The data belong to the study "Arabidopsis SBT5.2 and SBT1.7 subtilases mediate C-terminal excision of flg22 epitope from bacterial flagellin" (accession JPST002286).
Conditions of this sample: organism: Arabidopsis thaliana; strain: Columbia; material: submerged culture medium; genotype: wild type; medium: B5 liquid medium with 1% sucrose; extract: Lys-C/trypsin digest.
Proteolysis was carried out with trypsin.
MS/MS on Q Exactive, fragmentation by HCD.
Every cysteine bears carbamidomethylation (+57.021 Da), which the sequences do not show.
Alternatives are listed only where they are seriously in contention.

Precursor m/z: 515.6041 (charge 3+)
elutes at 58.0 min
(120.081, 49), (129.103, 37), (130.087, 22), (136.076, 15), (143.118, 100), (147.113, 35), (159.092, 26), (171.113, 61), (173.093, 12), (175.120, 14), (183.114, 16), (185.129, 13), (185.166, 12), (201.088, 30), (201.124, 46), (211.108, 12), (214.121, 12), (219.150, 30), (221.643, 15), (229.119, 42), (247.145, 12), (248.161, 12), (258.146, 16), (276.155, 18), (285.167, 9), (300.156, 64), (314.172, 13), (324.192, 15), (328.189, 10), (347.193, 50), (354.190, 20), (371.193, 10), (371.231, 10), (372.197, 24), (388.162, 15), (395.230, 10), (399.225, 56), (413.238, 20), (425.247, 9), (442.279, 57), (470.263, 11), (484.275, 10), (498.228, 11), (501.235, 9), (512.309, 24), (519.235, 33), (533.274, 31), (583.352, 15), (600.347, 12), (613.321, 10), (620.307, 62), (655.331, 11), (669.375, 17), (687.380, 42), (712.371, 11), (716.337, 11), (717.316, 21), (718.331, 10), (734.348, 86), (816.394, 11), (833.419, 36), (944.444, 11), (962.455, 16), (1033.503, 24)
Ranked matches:
* AVEVIAEVNSWAEK, 0.99
PTMs: none; Monoisotopic mass: 1543.7882 Da; Mass error: +1.5 ppm; Intensity explained: 67%; Neutral mass: 1543.790 Da; Order not fixed by the main ion series: A1-V2
What each peak is: 129.103: y1-H2O, 130.087: y1-NH3, 143.118: a2, 147.113: y1, 159.092: immonium W, 171.113: b2, 173.093: int. AE-CO, 185.129: int. IA, 201.088: int. AE, 201.124: int. VE-CO, 211.108: int. VE-H2O, 214.121: int. VN, 229.119: int. VE, 258.146: y2-H2O, 276.155: y2, 300.156: b3, 314.172: int. IAE, 328.189: int. VEV, 347.193: y3, 371.231: a4, 388.162: int. NSW, 399.225: b4, 413.238: int. EVIA, 512.309: b5, 533.274: y4, 583.352: b6, 620.307: y5, 716.337: y6-H2O, 717.316: y6-NH3, 734.348: y6, 816.394: y7-NH3, 833.419: y7, 944.444: y8-H2O, 962.455: y8, 1033.503: y9